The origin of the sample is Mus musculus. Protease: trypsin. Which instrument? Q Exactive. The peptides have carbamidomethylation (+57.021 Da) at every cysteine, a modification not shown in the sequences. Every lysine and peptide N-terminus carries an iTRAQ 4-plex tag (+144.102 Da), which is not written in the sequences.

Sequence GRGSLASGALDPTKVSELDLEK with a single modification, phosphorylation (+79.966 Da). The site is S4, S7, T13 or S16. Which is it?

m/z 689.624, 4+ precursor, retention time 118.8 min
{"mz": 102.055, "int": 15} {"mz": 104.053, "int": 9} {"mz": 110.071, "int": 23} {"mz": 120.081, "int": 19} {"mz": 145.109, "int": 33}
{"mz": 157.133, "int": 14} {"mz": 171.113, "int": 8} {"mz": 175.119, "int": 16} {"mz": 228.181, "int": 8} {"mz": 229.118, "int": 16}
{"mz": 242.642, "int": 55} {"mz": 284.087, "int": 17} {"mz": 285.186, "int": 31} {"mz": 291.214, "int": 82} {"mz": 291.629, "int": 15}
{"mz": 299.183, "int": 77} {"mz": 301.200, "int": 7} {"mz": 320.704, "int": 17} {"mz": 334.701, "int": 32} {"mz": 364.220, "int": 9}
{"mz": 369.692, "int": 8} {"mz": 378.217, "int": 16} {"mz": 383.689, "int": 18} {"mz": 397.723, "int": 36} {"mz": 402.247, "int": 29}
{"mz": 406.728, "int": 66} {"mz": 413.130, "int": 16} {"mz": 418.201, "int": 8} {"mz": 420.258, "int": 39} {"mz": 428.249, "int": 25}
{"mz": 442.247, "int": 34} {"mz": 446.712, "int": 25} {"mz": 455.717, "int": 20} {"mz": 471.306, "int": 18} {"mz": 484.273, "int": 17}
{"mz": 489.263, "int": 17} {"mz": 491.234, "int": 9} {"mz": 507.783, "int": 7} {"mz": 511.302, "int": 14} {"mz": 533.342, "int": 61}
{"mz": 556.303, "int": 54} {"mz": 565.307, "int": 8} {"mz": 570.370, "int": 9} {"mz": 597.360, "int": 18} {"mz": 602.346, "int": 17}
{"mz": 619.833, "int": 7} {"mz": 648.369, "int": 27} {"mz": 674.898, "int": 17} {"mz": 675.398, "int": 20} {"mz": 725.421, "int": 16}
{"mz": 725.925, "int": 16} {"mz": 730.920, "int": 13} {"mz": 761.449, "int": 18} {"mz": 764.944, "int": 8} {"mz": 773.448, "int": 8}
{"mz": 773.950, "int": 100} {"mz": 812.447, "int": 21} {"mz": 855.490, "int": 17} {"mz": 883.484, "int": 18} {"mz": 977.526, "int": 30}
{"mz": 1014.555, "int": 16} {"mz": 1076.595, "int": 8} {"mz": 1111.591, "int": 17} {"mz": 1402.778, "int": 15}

It is S4, and not S7, that fits b4++ at 291.629 and b6++ at 383.689. Compatible with b6++ at 383.689, b8++ at 455.717 and y11++ at 773.950: S4. Not compatible: T13. Agreement with b8++ at 455.717, y11++ at 773.950 and y7 at 977.526 is found for S4 but not for S16. Site = S4; peptide = GRGS[Phospho]LASGALDPTKVSELDLEK.

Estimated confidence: 99%
Annotated peaks:
773.950	y11++
291.214	y1
299.183	b5-H3PO4++
406.728	b8-H3PO4++
533.342	y3
242.642	b4-H3PO4++
556.303	b11-H3PO4++
420.258	y2
442.247	b9-H3PO4++
145.109	whole tag
334.701	b6-H3PO4++
977.526	y7
402.247	y2-H2O
648.369	y4
446.712	b8-H2O++
812.447	b8-H3PO4
675.398	y9++ M+1
455.717	b8++
597.360	b5-H3PO4
761.449	y5
383.689	b6++
471.306	PTK internal
883.484	b9-H3PO4
484.273	b4-H3PO4
489.263	y7++
674.898	y9++
1111.591	b11-H3PO4
725.925	y10++ M+1
725.421	y10++
378.217	b7-H3PO4++
229.118	LD internal
291.629	b4++
102.055	imm E
491.234	b9++
570.370	PTKV internal
418.201	b7-H2O++
764.944	y11-H2O++
1076.595	y8